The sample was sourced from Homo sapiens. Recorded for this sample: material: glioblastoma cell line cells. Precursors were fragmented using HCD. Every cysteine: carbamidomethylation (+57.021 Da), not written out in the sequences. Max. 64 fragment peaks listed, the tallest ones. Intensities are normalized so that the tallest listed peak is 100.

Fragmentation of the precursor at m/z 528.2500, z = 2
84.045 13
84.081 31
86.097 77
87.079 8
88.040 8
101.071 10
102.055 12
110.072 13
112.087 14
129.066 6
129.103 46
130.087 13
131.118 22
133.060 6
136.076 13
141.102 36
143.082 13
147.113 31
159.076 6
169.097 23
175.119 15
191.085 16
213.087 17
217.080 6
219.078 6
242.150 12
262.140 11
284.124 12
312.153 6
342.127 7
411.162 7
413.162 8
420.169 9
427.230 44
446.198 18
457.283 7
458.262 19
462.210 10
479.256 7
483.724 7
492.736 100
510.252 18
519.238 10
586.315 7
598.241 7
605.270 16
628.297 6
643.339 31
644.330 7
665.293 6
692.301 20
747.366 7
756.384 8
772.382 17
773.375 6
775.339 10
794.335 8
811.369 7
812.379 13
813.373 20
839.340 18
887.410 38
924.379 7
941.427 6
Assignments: 492.736 y10++, 129.103 y1-H2O, 887.410 y9, 141.102 a2, 147.113 y1, 84.081 immonium K-NH3, 643.339 y7, 169.097 b2, 458.262 y4, 772.382 y8, 84.045 immonium E-H2O, 130.087 y1-NH3, 102.055 immonium E, 284.124 b3, 262.140 y2, 413.162 b4, 88.040 immonium D, 483.724 y10-H2O++, 598.241 b7, 342.127 int(PDE), 586.315 y6, 312.153 int(PVD)
Candidate: APDEGGAPVDK (90%)
Modifications: none
Molecular formula: C44H70N12O18
Calculated monoisotopic mass: 1054.4931 Da
Mass error: -7.2 ppm
Bonds covered: 8 of 10
Source protein: WD repeat-containing protein 81 (WDR81, Q562E7)
Protein positions: 1124-1134
Residues the ladder does not order: G6-A7, P8-V9